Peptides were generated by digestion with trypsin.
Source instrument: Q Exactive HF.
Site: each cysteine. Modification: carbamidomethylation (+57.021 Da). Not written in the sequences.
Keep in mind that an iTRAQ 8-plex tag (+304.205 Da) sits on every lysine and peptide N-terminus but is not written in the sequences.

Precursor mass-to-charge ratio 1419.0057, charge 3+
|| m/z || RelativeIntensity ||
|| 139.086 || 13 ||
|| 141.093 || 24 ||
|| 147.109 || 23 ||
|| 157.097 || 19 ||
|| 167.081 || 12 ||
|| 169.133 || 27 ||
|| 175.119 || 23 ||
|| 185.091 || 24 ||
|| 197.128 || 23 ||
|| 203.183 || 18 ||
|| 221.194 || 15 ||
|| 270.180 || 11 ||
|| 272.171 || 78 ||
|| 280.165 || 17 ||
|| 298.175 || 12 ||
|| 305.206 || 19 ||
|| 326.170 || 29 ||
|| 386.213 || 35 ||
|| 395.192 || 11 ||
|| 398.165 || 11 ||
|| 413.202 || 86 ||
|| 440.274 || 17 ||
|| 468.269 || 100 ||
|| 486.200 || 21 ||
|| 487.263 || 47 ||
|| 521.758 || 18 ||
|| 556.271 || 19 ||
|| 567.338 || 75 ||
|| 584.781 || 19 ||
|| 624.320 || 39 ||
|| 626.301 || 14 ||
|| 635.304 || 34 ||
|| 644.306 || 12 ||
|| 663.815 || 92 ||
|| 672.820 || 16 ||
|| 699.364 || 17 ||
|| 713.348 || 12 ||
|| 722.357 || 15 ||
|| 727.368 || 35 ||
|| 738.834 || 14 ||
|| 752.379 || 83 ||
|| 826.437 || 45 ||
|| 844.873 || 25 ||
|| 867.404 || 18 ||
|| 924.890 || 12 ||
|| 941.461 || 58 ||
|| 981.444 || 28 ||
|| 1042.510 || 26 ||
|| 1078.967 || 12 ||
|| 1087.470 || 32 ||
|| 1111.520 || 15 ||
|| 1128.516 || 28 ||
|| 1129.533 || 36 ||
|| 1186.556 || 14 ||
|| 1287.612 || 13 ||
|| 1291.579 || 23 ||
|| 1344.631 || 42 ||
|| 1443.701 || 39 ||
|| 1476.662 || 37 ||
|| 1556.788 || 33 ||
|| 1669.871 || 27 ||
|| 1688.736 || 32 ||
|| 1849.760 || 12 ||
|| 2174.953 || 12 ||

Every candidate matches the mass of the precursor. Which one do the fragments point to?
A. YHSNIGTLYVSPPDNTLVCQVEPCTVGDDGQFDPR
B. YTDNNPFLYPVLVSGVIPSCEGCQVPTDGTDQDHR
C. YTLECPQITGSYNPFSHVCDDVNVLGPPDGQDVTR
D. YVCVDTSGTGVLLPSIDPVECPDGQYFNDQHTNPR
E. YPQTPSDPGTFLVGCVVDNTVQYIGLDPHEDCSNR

(D)

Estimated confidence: very high
Assignments: {"y1": 175.119, "y2": 272.171, "y3": 386.213, "y4": 487.263, "y5": 624.320, "y6": 752.379, "y7": 867.404, "y8": 981.444, "y9": 1128.516, "y10": 1291.579, "y12": 1476.662, "y12++": 738.834, "y14": 1688.736, "y14++": 844.873, "y15++": 924.890, "y18++": 1087.470, "b1": 468.269, "b2": 567.338, "b3": 727.368, "b4": 826.437, "b5": 941.461, "b6": 1042.510, "b7": 1129.533, "b8": 1186.556, "b9": 1287.612, "b10": 1344.631, "b11": 1443.701, "b12": 1556.788, "b13": 1669.871, "y18-NH3++": 1078.967, "b7-H2O": 1111.520, "a1": 440.274, "int(GV)": 157.097, "int(PS-H2O)": 167.081, "int(PV-CO)": 169.133, "int(PS)": 185.091, "int(PV)": 197.128, "int(GVL)": 270.180, "int(LPS-H2O)": 280.165, "int(LPS)": 298.175, "int(IDP)": 326.170, "int(PDGQ)": 398.165, "int(PSID)": 413.202, "int(PVEC)": 486.200}